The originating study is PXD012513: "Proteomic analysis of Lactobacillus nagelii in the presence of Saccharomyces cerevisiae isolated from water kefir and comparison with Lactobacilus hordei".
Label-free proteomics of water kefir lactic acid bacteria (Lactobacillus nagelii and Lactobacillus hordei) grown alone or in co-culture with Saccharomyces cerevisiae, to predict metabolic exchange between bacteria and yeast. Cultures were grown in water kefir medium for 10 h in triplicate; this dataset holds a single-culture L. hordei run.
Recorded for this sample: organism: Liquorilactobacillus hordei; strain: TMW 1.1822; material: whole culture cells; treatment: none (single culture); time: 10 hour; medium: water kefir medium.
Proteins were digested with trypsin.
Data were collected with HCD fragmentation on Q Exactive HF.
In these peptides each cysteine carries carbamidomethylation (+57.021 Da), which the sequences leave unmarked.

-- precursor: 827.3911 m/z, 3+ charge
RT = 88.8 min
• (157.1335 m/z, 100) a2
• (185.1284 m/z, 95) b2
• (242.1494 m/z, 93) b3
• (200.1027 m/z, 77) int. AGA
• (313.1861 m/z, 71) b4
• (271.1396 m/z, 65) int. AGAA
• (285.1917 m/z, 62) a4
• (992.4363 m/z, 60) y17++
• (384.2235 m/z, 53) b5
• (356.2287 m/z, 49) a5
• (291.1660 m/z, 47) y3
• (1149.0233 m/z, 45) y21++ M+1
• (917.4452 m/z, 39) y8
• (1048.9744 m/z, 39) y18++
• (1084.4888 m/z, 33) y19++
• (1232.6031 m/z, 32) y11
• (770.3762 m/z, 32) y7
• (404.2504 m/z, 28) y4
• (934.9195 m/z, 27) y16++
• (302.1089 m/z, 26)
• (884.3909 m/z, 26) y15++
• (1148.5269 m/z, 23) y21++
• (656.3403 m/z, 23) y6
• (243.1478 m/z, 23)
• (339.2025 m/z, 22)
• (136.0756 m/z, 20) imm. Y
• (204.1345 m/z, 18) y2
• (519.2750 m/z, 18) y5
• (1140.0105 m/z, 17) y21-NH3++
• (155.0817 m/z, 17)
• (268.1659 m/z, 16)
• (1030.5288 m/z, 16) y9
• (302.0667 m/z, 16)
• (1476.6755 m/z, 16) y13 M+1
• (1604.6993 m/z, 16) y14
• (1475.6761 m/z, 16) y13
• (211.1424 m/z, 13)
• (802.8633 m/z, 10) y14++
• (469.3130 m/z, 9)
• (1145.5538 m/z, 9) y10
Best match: LAGAALDTYENESDIFNHDLSGK - 0.99
Calculated mass: 2479.1503 Da; Precursor mass error: +0.5 ppm; Bond coverage: 19 of 22; Taxon: Liquorilactobacillus hordei; Precursor neutral mass: 2479.151 Da